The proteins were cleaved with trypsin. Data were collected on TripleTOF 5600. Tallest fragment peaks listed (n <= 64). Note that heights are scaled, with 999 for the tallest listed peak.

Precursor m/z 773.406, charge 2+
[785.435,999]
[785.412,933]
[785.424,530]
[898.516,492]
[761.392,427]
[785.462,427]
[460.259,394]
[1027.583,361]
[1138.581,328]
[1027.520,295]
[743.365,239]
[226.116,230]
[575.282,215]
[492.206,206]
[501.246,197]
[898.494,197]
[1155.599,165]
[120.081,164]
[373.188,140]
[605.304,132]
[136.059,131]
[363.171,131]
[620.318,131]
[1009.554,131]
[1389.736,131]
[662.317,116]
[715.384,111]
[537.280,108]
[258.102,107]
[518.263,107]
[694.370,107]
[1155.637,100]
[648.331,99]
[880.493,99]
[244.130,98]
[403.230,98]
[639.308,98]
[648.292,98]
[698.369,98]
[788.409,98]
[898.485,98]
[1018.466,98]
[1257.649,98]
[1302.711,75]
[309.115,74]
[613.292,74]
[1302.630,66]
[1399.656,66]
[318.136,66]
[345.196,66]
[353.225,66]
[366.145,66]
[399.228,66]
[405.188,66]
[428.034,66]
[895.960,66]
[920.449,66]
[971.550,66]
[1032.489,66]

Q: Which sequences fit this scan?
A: GVSFQELPIDGNAAK
Reliability: 0.99
Competing matches: -

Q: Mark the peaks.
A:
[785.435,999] [unknown]
[785.412,933] [y8]
[785.424,530] [unknown]
[898.516,492] [unknown]
[761.392,427] [b7]
[785.462,427] [unknown]
[460.259,394] [y5]
[1027.583,361] [unknown]
[1138.581,328] [y11-NH3]
[1027.520,295] [unknown]
[743.365,239] [b7-H2O]
[226.116,230] [b3-H2O]
[575.282,215] [y6]
[492.206,206] [internal SFQE]
[501.246,197] [b5-H2O]
[898.494,197] [y9]
[1155.599,165] [y11]
[120.081,164] [imm. F]
[373.188,140] [b4-H2O]
[605.304,132] [unknown]
[136.059,131] [unknown]
[363.171,131] [unknown]
[620.318,131] [unknown]
[1009.554,131] [unknown]
[1389.736,131] [unknown]
[662.317,116] [unknown]
[715.384,111] [unknown]
[537.280,108] [unknown]
[258.102,107] [unknown]
[518.263,107] [internal FQEL]
[694.370,107] [unknown]
[1155.637,100] [unknown]
[648.331,99] [unknown]
[880.493,99] [y9-H2O]
[244.130,98] [b3]
[403.230,98] [y4]
[639.308,98] [unknown]
[648.292,98] [b6]
[698.369,98] [unknown]
[788.409,98] [unknown]
[898.485,98] [unknown]
[1018.466,98] [unknown]
[1257.649,98] [unknown]
[1302.711,75] [unknown]
[309.115,74] [unknown]
[613.292,74] [unknown]
[1302.630,66] [unknown]
[1399.656,66] [unknown]
[318.136,66] [unknown]
[345.196,66] [unknown]
[353.225,66] [unknown]
[366.145,66] [unknown]
[399.228,66] [unknown]
[405.188,66] [unknown]
[428.034,66] [unknown]
[895.960,66] [unknown]
[920.449,66] [unknown]
[971.550,66] [unknown]
[1032.489,66] [unknown]

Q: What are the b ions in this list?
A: b3, b6 and b7.

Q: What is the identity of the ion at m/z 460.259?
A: The identity of the m/z 460.259 peak is y5: the last 5 residues (GNAAK), charge 1+.

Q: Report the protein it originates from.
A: Glutaredoxin 3 (grxC, P0AC64), residues 26 to 40.